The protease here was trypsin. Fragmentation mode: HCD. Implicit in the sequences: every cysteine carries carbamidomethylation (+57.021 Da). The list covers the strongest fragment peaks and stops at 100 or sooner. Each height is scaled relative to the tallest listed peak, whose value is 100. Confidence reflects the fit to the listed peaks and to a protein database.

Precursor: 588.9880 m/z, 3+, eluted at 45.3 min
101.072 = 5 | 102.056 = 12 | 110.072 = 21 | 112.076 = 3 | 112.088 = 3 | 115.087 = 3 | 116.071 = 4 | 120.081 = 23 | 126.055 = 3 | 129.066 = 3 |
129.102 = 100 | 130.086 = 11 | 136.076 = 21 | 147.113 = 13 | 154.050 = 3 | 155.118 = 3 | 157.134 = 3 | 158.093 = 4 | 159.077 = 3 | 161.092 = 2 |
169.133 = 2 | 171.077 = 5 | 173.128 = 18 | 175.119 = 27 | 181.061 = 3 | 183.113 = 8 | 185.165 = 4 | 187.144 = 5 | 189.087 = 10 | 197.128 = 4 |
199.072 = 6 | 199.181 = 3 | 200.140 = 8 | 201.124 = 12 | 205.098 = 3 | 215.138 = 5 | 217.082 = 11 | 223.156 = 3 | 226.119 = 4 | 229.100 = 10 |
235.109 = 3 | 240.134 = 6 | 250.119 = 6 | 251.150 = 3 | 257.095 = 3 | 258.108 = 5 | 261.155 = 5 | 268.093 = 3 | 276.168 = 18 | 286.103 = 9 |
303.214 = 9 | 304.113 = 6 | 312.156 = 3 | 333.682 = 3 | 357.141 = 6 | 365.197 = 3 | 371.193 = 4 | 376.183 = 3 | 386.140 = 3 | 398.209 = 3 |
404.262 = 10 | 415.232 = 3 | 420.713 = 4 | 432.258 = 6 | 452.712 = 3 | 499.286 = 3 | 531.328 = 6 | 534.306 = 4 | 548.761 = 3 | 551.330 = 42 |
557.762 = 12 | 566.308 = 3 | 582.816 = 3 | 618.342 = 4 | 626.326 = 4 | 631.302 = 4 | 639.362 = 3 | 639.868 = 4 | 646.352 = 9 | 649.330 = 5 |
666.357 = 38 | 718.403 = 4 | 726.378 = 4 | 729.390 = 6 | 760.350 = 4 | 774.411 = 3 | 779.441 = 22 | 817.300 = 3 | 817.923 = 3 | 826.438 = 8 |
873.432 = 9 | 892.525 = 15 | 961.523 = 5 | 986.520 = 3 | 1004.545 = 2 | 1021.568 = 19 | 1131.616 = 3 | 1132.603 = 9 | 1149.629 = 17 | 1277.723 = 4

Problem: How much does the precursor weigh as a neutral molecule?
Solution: Multiplying (m/z − 1.00728) by 3 gives a neutral mass of 1763.942 Da.

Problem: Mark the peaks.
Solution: 175.119 [y1 +R], 276.168 [y2 +T], 404.262 [y3 +K], 551.330 [y4 +F], 666.357 [y5 +D], 333.682 [y5²⁺], 779.441 [y6 +I], 892.525 [y7 +L], 1021.568 [y8 +E], 1149.629 [y9 +Q], 1277.723 [y10 +K], 639.362 [y10²⁺], 718.403 [y12²⁺ +SA], 826.438 [y14²⁺ +SE], 201.124 [b2 +IS], 873.432 [b8], 986.520 [b9 +L], 158.093 [y1-NH3], 534.306 [y4-NH3], 649.330 [y5-NH3], 1004.545 [y8-NH3], 1131.616 [y9-H2O], 1132.603 [y9-NH3], 566.308 [y9-H2O²⁺], 774.411 [y13-NH3²⁺], 817.923 [y14-NH3²⁺], 183.113 [b2-H2O], 312.156 [b3-H2O], 726.378 [b7-H2O], 173.128 [a2], 159.077 [SA internal], 189.087 [SE-CO internal], 199.072 [SE-H2O internal], 200.140 [AK internal], 217.082 [SE internal], 258.108 [QE internal], 286.103 [SES-H2O internal], 304.113 [SES internal], 371.193 [QEL internal], 415.232 [SAKQ internal], 499.286 [KQEL internal], 101.072 [Q immonium], 102.056 [E immonium], 112.088 [R-NH3 immonium], 120.081 [F immonium], 639.868 [y10²⁺+i]

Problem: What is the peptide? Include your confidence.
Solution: ISESAKQELIDFKTR [99%]

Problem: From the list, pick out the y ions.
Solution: y1, y2, y3, y4, y5, y6, y7, y8, y9, y10, y12 and y14.